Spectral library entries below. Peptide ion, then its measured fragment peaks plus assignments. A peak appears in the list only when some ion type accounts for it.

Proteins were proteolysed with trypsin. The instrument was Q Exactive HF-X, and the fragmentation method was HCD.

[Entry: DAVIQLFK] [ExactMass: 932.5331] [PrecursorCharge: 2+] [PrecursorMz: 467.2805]
#M/Z, relative abundance, ion
101.0726, 3, imm Q
120.0827, 12, imm F
129.1041, 13, y1-H2O
130.0881, 8, y1-NH3
143.1198, 7, internal AV-CO
147.1149, 21, y1
159.0786, 100, a2
169.0632, 1, b2-H2O
171.1154, 4, internal AV
185.1674, 22, internal VI-CO
187.0738, 83, b2
213.1627, 9, internal VI
214.1570, 3, internal IQ-CO
233.1684, 3, internal LF-CO
242.1530, 29, internal IQ
258.1481, 6, a3
261.1634, 3, internal LF
276.1757, 3, y2-H2O
286.1436, 23, b3
294.1852, 33, y2
324.7114, 3, y5^2
341.2227, 20, internal VIQ
355.2384, 17, internal IQL
374.2466, 3, y6^2
389.2224, 6, internal QLF
399.2301, 2, b4
407.2705, 28, y3
454.3087, 8, internal VIQL
502.3099, 3, internal IQLF
517.3201, 12, y4-H2O
518.3047, 20, y4-NH3
535.3307, 36, y4
631.3895, 1, y5-NH3
648.4162, 91, y5
747.4859, 48, y6
818.5237, 2, y7
END
Estimated probability: 0.99

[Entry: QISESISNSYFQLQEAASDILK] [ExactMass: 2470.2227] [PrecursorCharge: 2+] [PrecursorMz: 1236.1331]
#M/Z, relative abundance, ion
101.0729, 12, a1
120.0828, 12, imm F
129.1040, 14, y1-H2O
130.0880, 15, y1-NH3
147.1145, 30, y1
199.0743, 25, internal SE-H2O
201.1263, 15, internal IS
214.1575, 72, a2
217.0845, 25, internal SE
224.1426, 13, b2-H2O
242.1529, 57, b2
260.1988, 34, y2
286.1078, 34, internal SES-H2O
304.1185, 28, internal SES
311.1753, 23, b3-H2O
312.1592, 32, b3-NH3
329.1869, 26, b3
373.2853, 15, y3
440.2198, 24, b4-H2O
441.2061, 30, b4-NH3
458.2327, 24, b4
488.3145, 23, y4
527.2511, 50, b5-H2O
528.2399, 36, b5-NH3
545.2633, 37, b5
575.3492, 73, y5
630.3572, 12, a6
640.3437, 36, b6-H2O
641.3251, 18, b6-NH3
646.3863, 65, y6
658.3485, 19, b6
717.4266, 62, y7
727.3636, 13, b7-H2O
728.3560, 20, b7-NH3
745.3823, 12, b7
841.4259, 14, b8-H2O
846.4697, 70, y8
928.4442, 10, b9-H2O
929.4310, 24, b9-NH3
957.4946, 20, y9-NH3
974.5297, 74, y9
1087.6154, 69, y10
1091.5135, 14, b10-H2O
1092.5034, 10, b10-NH3
1109.5310, 10, b10
1198.6451, 26, y11-NH3
1215.6719, 62, y11
1227.1306, 61, prec-H2O^2
1238.5825, 11, b11-H2O
1362.7423, 100, y12
1525.7999, 53, y13
1612.8391, 47, y14
1709.8475, 11, y15-NH3
1726.8842, 36, y15
1796.8802, 14, y16-NH3
1813.9116, 77, y16
2014.0254, 11, y18
END
Estimated probability: 0.99

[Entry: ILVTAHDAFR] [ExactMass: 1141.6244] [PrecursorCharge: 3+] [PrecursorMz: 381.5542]
#M/Z, relative abundance, ion
110.0731, 42, imm H
120.0826, 100, imm F
158.0943, 5, y1-NH3
175.1213, 35, y1
199.1831, 67, a2
227.1786, 17, b2
310.1525, 4, internal TAH
323.1630, 69, y5^2
358.6820, 29, y6^2
393.2300, 22, y3
400.1972, 6, y7-H2O^2
409.2020, 41, y7^2
458.7417, 28, y8^2
508.2582, 38, y4
515.2851, 5, y9^2
645.3187, 32, y5
817.4058, 41, y7
END
Estimated probability: 0.99

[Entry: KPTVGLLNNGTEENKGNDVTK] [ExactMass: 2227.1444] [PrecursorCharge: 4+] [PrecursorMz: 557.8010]
#M/Z, relative abundance, ion
102.0564, 5, imm E
129.1041, 47, y1-H2O
130.0883, 15, y1-NH3
147.1148, 34, y1
226.1581, 12, b2
248.1639, 22, y2
258.1483, 5, internal TVG
347.2322, 10, y3
355.2394, 8, b7^2
438.2372, 7, y8^2
468.2863, 7, internal PTVGL
483.2995, 32, b5
493.7534, 5, y9-H2O^2
567.2817, 12, y10^2
568.3875, 6, a6
578.3738, 6, b6-H2O
596.3850, 100, b6
617.8055, 12, y11^2
633.3271, 17, y6
637.3100, 6, y12-H2O^2
637.8090, 7, y12-NH3^2
646.3189, 26, y12^2
694.3346, 5, y13-H2O^2
694.8276, 11, y13-NH3^2
703.3391, 20, y13^2
709.4691, 22, b7
751.3529, 5, y14-H2O^2
751.8509, 25, y14-NH3^2
760.3632, 22, y14^2
823.5118, 8, b8
875.4639, 8, y8
END
Estimated probability: 0.99

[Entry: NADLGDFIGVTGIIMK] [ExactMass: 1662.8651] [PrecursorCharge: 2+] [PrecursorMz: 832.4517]
#M/Z, relative abundance, ion
120.0828, 4, imm F
129.1039, 4, y1-H2O
130.0882, 3, y1-NH3
147.1149, 9, y1
158.0947, 30, a2
169.0631, 14, b2-NH3
186.0899, 100, b2
201.1262, 8, internal VT
229.1215, 6, internal DL
260.1459, 2, y2-H2O
272.1640, 3, internal TGI
278.1570, 16, y2
283.1073, 7, b3-H2O
284.0903, 8, b3-NH3
284.2009, 2, internal GII
286.1436, 6, internal DLG
301.1183, 62, b3
315.1712, 2, internal GVTG
320.1280, 2, internal GDF
385.2485, 2, internal TGII
386.2076, 4, a4
391.2428, 20, y3
397.1769, 3, b4-NH3
401.1727, 7, internal DLGD
414.2034, 10, b4
433.2148, 5, internal LGDF
454.2016, 3, b5-NH3
471.2253, 5, b5
504.3292, 3, y4
561.3531, 12, y5
568.2477, 3, b6-H2O
586.2552, 6, b6
644.3908, 2, y6-H2O
662.4006, 25, y6
705.3268, 2, a7
715.3165, 3, b7-H2O
716.3000, 5, b7-NH3
733.3242, 8, b7
761.4702, 6, y7
818.4919, 60, y8
823.4484, 3, prec-H2O^2
828.4062, 2, b8-H2O
829.3832, 3, b8-NH3
846.4094, 3, b8
931.5770, 25, y9
1078.6473, 16, y10
1193.6743, 10, y11
1250.6976, 39, y12
1363.7866, 9, y13
1478.8134, 7, y14
1479.8115, 8, y14+i
END
Estimated probability: 0.99

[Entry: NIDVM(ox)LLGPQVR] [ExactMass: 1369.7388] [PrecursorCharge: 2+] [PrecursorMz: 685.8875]
#M/Z, relative abundance, ion
175.1215, 13, y1
200.1421, 96, a2
211.1106, 3, b2-NH3
228.1375, 45, b2
326.1393, 5, b3-NH3
343.1662, 39, b3
360.2020, 3, internal VM(ox)L
362.1432, 15, internal DVM(ox)
475.2282, 9, internal IDVM(ox)
499.3047, 27, y4
556.3275, 100, y5
572.2482, 3, b5-NH3
589.2690, 8, b5
638.3557, 3, b6-CH4SO
653.8867, 3, prec-CH4SO^2
669.4135, 46, y6
702.3657, 8, b6
782.4987, 33, y7
815.4420, 3, b7
865.5378, 24, y8-CH4SO
929.5364, 34, y8
964.6038, 9, y9-CH4SO
1028.6088, 15, y9
1079.6354, 26, y10-CH4SO
1143.6356, 39, y10
END
Estimated probability: 0.99